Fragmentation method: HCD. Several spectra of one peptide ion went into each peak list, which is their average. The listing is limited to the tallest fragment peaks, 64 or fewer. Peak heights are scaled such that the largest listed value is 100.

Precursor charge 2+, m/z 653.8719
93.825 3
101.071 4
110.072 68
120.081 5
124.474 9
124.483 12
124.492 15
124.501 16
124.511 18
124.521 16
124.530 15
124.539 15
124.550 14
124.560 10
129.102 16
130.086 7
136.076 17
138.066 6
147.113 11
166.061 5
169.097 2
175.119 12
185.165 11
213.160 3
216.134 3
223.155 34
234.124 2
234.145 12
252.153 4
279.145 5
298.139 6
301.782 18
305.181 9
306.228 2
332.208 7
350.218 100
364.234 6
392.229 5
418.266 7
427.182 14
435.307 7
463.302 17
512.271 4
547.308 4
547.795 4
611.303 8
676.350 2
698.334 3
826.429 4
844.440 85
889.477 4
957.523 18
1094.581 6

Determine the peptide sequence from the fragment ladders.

Neutral precursor mass: 1305.729 Da, from m/z 653.8719 at charge 2+.

For the y series, read from the C-terminus and start from water plus a proton (19.018):
y1 147.113: +128.095 = K
y2 234.145: +87.032 = S
y3 305.181: +71.036 = A
y4 418.266: +113.085 = L/I
y5 547.308: +129.042 = E
y6 676.350: +129.042 = E
y8 844.440: +168.090 = a gap (could be A + P, in either order)
y9 957.523: +113.083 = L/I
y10 1094.581: +137.058 = H
Last y ion to MH+: 212.16 = a gap (could be L/I + V, in either order)

Here is the b series, read from the N-terminus and starting from a proton (1.007):
b2 213.160: +212.153 = a gap (could be L/I + V, in either order)
b3 350.218: +137.058 = H
b4 463.302: +113.084 = L/I
b(n) 889.477: +426.175 = a gap, left open

That gives <212.153>HL<168.090>EELASK; these steps do not settle the rest. I and L are not distinguished.

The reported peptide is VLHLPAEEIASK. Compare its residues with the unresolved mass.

VL weighs 212.152, for the gap of 212.153.
PA weighs 168.090, for the gap of 168.090.
Whole peptide: calculated 1305.729 Da, measured 1305.729.

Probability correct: 99%
Fragment assignments:
110.072  imm H
129.102  y1-H2O
130.086  y1-NH3
147.113  y1
169.097  int PA
185.165  a2
213.160  b2
216.134  y2-H2O
234.145  y2
298.139  int PAE
305.181  y3
332.208  b3-H2O
350.218  b3
364.234  int LHL
418.266  y4
427.182  int PAEE
435.307  a4
463.302  b4
547.308  y5
547.795  y10++
611.303  int PAEEIA
676.350  y6
826.429  y8-H2O
844.440  y8
889.477  b8
957.523  y9
1094.581  y10